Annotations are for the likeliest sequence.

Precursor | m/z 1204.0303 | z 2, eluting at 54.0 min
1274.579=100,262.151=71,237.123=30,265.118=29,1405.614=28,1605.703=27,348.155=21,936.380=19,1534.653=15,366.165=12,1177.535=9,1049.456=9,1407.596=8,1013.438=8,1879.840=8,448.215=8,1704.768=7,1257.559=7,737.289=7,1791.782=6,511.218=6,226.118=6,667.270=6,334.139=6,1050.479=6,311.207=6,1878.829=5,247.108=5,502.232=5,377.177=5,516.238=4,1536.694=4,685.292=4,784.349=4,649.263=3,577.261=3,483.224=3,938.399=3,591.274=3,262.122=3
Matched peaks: 262.151 is y2, 377.177 is y3, 448.215 is y4, 577.261 is y5, 737.289 is y6, 936.380 is y8, 1049.456 is y9, 1177.535 is y11, 1274.579 is y12, 1405.614 is y13, 1534.653 is y14, 1605.703 is y15, 1704.768 is y16, 1791.782 is y17, 1878.829 is y18, 265.118 is b2, 366.165 is b3, 1257.559 is y12-NH3, 247.108 is b2-H2O, 348.155 is b3-H2O, 511.218 is b4-H2O, 685.292 is b6-H2O, 784.349 is b7-H2O, 237.123 is a2, 226.118 is PGA internal, 1879.840 is y18 13C
Top candidate: TYTYSSVAEMPGAIAQC[Carbamidomethyl]EADSR
Confidence: near certain, 99%
PTMs: carbamidomethylation on C17
Mass error: -0.3 ppm
Bond coverage: 17 of 21
Order not fixed by the main ion series: T1-Y2, G12-A13, A15-Q16, S21-R22

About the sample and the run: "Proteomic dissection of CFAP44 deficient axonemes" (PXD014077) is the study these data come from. Sample: Leishmania mexicana MHOM/GT/2001/U1103. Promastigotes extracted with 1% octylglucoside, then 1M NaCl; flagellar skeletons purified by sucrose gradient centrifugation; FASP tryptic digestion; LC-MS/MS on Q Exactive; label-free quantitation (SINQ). Experimental condition: strain: MHOM/GT/2001/U1103 Cas9 T7; material: flagellar skeletons (axonemes) of promastigotes; genotype: parental (Cas9 T7); extract: detergent- and salt-insoluble flagellar skeleton fraction. Digestion protease: trypsin. The fragmentation method was HCD, and the measurements were made on Q Exactive.